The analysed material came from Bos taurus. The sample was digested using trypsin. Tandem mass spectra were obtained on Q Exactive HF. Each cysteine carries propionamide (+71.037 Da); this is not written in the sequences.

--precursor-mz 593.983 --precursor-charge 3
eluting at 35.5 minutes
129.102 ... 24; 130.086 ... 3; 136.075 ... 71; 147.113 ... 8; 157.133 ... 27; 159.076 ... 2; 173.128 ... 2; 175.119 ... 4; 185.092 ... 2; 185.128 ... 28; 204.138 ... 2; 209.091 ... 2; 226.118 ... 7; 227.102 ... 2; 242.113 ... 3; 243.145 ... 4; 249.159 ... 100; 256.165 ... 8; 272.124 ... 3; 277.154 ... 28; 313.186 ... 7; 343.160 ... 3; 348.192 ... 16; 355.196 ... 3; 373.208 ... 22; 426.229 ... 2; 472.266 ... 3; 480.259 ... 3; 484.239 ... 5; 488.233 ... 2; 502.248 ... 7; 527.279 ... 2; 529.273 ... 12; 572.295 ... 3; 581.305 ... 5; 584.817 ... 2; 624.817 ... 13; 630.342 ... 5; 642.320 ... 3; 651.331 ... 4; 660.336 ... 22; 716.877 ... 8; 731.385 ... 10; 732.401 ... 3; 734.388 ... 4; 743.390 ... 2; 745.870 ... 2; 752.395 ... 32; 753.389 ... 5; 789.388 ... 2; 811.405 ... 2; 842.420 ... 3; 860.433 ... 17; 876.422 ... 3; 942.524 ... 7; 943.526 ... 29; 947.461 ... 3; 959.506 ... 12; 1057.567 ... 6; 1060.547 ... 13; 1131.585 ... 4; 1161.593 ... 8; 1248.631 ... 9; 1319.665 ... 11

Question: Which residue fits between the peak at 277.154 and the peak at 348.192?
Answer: The step is 71.038; alanine (A) has residue mass 71.037 and matches it.

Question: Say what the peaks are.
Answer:
129.102 y1-H2O
130.086 y1-NH3
136.075 immonium Y
147.113 y1
157.133 IA-CO internal
159.076 AS internal
185.128 IA internal
209.091 EP-H2O internal
227.102 EP internal
249.159 a2
256.165 AIA internal
277.154 b2
348.192 b3
355.196 y3-H2O
373.208 y3
480.259 y8 2+
484.239 y4-H2O
488.233 ETKE internal
502.248 y4
572.295 y10-H2O 2+
581.305 y10 2+
624.817 y11 2+
630.342 y5
651.331 y12-H2O 2+
660.336 y12 2+
716.877 y13 2+
731.385 y6
743.390 y14-H2O 2+
752.395 y14 2+
842.420 y7-H2O
860.433 y7
959.506 y8
1060.547 y9
1161.593 y10
1248.631 y11
1319.665 y12

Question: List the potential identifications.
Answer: YIAIASTTVETKEPEK
Certainty: high
Also possible: n/a

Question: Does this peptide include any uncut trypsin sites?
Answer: 1 missed, following K12.

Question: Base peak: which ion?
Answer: It is a2 at m/z 249.159: the first 2 residues (YI), charge 1+, minus CO.

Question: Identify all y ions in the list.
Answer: y1, y3, y4, y5, y6, y7, y8, y9, y10, y11, y12, y13 and y14.